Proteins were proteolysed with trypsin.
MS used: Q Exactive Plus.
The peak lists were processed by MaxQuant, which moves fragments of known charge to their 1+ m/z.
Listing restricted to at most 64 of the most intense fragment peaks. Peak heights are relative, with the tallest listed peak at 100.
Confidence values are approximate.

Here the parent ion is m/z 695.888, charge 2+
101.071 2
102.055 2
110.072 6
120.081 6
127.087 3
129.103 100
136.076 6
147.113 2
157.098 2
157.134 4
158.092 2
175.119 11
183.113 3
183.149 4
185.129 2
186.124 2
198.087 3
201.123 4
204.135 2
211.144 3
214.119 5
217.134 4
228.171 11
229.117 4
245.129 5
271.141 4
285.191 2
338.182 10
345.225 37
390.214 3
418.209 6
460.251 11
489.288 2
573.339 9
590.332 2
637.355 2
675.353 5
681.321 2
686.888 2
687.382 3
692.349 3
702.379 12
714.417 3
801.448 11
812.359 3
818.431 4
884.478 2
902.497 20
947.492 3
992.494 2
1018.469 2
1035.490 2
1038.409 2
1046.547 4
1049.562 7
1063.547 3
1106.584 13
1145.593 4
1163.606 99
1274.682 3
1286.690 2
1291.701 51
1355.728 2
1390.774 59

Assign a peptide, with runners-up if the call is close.
1. VKGGFTVELN(deam)GIR, almost certain, 99%

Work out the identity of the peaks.
175.119 y1
345.225 y3
460.251 y4
573.339 y5
702.379 y6
801.448 y7
902.497 y8
1049.562 y9
1106.584 y10
1163.606 y11
1291.701 y12
228.171 b2
285.191 b3
590.332 b6
1046.547 b10
158.092 y1-NH3
884.478 y8-H2O
1145.593 y11-H2O
1274.682 y12-NH3
637.355 y12-H2O^2
211.144 b2-NH3
686.888 precursor-H2O^2
1390.774 precursor
183.113 internal TV-H2O
186.124 internal KG
201.123 internal TV
229.117 internal VE
390.214 internal KGGF
102.055 E immonium
120.081 F immonium

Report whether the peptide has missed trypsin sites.
Cleavage was missed after K2, for a total of 1.